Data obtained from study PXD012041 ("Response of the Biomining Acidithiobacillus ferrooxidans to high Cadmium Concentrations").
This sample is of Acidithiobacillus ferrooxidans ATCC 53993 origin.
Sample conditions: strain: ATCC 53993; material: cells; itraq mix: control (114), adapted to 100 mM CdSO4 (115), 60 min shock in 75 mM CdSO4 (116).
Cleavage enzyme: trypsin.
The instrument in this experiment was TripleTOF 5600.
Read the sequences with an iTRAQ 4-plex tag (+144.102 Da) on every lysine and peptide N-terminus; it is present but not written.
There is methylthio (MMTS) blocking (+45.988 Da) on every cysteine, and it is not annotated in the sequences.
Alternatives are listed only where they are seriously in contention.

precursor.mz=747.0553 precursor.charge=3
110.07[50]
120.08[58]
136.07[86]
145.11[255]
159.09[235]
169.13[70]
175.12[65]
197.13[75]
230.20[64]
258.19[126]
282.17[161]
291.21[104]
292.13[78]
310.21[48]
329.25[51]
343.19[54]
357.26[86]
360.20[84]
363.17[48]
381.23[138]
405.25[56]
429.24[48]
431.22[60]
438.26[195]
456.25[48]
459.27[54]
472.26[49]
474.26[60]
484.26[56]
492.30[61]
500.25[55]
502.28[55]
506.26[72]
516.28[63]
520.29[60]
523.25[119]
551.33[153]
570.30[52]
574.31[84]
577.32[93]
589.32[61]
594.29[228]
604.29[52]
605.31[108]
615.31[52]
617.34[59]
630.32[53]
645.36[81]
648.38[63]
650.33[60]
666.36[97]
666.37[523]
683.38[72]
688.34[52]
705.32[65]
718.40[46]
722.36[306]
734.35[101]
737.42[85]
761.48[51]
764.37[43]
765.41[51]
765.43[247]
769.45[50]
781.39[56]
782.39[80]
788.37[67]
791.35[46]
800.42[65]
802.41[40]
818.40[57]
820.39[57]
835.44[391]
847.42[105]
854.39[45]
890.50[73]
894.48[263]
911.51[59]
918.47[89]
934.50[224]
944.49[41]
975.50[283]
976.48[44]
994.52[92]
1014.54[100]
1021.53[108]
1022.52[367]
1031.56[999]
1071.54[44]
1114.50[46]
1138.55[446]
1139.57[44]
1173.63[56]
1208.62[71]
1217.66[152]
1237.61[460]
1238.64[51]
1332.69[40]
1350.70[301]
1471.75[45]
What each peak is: y1 = 175.12 | y3 = 360.20 | y5 = 594.29 | y6 = 722.36 | y7 = 835.44 | y8 = 934.50 | y9 = 1031.56 | y9^2 = 516.28 | y10 = 1217.66 | b1 = 282.17 | b2 = 381.23 | b3 = 438.26 | b5 = 666.37 | b6 = 765.43 | b7 = 894.48 | b9 = 1208.62 | y6-17 = 705.32 | y9-17 = 1014.54 | PVL internal = 310.21 | immonium H = 110.07 | cleaved tag = 145.11
Putative IDs:
- HVGIDVEQWPVLQAYQGR (99%)
Modifications: only the fixed ones | Molecular formula: C99[13C]3H155N28[15N]O28 | Share of listed intensity explained: 40% | Cleavages seen: 14 of 17 | Neutral mass: 2238.144 Da | Stretches of unproven order: I4-D5, A14-Y15, Q16-G17